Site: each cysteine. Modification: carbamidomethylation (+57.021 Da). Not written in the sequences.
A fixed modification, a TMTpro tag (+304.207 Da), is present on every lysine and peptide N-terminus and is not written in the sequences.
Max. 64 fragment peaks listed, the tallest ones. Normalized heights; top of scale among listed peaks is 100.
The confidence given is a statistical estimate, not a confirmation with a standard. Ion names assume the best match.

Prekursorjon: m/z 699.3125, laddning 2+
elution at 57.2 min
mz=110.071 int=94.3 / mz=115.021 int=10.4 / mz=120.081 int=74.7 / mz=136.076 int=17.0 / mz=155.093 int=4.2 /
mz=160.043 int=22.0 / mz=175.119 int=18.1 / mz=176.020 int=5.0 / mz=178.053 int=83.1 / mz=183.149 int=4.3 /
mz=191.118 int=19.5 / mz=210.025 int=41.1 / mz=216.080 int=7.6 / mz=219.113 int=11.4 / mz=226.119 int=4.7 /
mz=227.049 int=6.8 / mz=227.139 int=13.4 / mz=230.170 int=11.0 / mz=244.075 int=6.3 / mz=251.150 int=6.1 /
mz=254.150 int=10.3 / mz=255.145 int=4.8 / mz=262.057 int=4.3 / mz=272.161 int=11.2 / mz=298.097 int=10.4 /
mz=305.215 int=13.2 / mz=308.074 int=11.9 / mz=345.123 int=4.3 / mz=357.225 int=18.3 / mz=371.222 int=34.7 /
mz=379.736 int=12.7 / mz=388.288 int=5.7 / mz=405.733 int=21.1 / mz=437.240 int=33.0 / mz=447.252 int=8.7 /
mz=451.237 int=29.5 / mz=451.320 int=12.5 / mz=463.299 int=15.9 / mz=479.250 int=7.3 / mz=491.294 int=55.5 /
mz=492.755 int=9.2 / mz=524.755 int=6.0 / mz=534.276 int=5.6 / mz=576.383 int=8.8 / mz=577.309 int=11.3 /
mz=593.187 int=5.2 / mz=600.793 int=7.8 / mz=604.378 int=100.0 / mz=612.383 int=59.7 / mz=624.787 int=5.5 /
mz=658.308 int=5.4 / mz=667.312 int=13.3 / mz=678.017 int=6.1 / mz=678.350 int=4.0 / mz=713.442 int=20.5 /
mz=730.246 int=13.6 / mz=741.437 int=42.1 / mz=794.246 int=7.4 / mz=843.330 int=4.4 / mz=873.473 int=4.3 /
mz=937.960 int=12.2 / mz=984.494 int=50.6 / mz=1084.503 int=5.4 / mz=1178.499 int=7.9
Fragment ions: 794.246 -> y6, 491.294 -> b1, 604.378 -> b2, 741.437 -> b3, 451.237 -> b4++, 524.755 -> b5++, 593.187 -> y5-CH4SO, 730.246 -> y6-CH4SO, 843.330 -> y7-CH4SO, 463.299 -> a1, 576.383 -> a2, 713.442 -> a3, 667.312 -> precursor-CH4SO++, 110.071 -> imm. H, 305.215 -> tag ion
Call: WLHCM[+15.9949]TDD
P(correct): 98%
Mass error: +2.0 ppm
Intensity explained: 36%
Bond coverage: 5 of 7
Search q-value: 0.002
Protein: NADH dehydrogenase [ubiquinone] 1 alpha subcomplex subunit 12 (Ndufa12, Q7TMF3)
Taxon: Mus musculus
Precursor neutral mass: 1396.610 Da
Order not shown by the fragments: T6-D8

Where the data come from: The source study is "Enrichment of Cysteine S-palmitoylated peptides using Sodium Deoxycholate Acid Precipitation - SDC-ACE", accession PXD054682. Species listed for the study: Acyrthosiphon pisum and Mus musculus. The protein sample was treated with trypsin for digestion. For these spectra the fragmentation method was HCD.